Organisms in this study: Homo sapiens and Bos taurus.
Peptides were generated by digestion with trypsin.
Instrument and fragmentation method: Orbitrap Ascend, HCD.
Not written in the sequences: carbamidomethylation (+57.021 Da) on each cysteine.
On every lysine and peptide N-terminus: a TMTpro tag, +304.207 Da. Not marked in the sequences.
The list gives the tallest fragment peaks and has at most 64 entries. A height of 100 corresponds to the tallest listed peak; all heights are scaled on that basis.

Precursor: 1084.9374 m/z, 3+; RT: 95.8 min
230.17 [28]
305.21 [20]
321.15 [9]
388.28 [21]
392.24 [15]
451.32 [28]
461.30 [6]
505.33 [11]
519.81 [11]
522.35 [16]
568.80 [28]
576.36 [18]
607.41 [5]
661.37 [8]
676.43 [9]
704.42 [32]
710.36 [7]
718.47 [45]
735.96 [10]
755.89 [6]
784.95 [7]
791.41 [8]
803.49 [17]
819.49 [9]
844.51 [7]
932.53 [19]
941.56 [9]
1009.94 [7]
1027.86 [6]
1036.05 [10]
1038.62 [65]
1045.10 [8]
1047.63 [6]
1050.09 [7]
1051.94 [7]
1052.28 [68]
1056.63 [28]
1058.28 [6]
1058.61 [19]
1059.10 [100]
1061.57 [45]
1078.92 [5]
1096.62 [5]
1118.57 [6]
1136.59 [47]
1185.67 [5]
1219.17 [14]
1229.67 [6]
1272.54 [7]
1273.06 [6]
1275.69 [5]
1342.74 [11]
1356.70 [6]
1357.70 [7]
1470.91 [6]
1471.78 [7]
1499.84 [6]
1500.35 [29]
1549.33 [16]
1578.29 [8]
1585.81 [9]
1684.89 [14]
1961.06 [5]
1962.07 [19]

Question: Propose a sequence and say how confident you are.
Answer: SLAQVEEPAIENVKPPGS[+79.9663]PVAK
Estimated probability: 99%

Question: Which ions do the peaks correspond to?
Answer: 305.21 tag ion, 392.24 b1, 451.32 y1, 505.33 b2, 519.81 y8-H3PO4++, 522.35 y2, 568.80 y8++, 576.36 b3, 676.43 a4, 704.42 b4, 718.47 y4, 735.96 y9-H3PO4++, 784.95 y9++, 803.49 b5, 844.51 y6-H3PO4, 932.53 b6, 941.56 y7-H3PO4, 1038.62 y8-H3PO4, 1047.63 y15-H3PO4++, 1050.09 b14-H2O++, 1052.28 p-H3PO4+++, 1059.10 b14++, 1061.57 b7, 1078.92 p-H2O+++, 1096.62 y15++, 1118.57 y8-H2O, 1136.59 y8, 1219.17 b18-H3PO4++, 1229.67 b9, 1342.74 b10, 1357.70 b20-NH3++, 1470.91 y9-H3PO4, 1471.78 b11, 1585.81 b12, 1684.89 b13

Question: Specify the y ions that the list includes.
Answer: y1, y2, y4, y8, y9 and y15.